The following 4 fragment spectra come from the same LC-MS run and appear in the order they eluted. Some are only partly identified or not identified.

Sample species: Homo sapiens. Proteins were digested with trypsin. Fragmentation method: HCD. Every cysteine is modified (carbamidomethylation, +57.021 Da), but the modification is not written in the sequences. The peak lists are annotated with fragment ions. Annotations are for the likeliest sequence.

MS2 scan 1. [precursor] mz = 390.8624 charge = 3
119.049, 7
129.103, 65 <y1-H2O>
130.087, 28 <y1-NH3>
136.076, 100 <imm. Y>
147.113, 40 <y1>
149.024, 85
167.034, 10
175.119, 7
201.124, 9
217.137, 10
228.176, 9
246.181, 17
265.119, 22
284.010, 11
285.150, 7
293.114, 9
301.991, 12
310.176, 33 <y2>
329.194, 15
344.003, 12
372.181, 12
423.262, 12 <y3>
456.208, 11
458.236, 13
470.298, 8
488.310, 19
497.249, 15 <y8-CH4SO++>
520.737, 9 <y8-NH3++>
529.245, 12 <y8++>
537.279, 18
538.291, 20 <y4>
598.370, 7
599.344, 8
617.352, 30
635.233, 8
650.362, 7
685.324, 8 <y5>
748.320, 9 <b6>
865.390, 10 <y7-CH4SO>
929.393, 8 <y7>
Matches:
1) LKDEM[Oxidation]DLYK [confident]

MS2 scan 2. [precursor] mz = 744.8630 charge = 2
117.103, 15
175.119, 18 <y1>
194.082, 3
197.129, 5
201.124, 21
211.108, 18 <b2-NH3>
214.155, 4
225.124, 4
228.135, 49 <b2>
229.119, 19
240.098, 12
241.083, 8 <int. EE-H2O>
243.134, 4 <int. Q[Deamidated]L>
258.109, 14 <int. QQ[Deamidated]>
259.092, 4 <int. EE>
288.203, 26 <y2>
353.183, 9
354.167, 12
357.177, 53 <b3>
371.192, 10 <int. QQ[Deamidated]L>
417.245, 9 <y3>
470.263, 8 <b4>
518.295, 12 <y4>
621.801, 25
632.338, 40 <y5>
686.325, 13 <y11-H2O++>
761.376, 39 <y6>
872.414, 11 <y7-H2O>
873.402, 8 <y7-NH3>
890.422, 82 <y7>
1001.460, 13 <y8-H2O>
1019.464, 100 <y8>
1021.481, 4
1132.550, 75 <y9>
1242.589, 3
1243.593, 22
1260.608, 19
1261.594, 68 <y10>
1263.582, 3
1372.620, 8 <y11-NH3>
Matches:
1) VQQ[Deamidated]LEEENTELR [fairly confident]

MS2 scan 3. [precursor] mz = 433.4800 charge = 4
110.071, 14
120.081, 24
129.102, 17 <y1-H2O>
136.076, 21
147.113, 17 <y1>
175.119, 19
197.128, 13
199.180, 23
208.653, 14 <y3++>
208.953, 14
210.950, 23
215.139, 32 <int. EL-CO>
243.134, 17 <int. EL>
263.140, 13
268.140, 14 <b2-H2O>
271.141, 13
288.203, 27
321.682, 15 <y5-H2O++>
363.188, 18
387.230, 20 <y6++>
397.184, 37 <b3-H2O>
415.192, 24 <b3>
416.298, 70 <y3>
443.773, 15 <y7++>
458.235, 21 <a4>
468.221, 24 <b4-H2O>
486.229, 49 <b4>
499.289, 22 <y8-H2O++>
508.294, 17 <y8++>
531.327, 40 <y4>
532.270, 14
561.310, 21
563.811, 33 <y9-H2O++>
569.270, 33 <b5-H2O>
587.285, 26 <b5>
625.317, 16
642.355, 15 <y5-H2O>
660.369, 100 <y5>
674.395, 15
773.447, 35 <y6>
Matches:
1) EREATQ[Deamidated]ELIEDLRK [leaning]
2) EREATQELIEDLRK with an M+1 precursor [doubtful]
The extra dalton could be deamidation or an isotope peak.

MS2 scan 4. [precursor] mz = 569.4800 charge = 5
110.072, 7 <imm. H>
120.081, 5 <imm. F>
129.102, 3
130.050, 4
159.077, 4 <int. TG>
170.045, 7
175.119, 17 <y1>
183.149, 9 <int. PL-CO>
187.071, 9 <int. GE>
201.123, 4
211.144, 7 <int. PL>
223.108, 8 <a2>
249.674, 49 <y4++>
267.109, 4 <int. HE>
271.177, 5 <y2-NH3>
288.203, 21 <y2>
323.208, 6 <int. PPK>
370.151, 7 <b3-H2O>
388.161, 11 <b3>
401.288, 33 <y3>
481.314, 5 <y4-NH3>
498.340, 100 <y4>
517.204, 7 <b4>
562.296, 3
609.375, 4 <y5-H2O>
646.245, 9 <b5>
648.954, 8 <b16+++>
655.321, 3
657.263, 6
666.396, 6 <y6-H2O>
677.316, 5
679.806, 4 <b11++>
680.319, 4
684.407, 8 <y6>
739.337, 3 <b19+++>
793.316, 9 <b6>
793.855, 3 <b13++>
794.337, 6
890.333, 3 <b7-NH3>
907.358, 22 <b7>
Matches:
1) SYHEEFNPPKEPMKDDITGEPLIR with an M+1 precursor [fairly confident]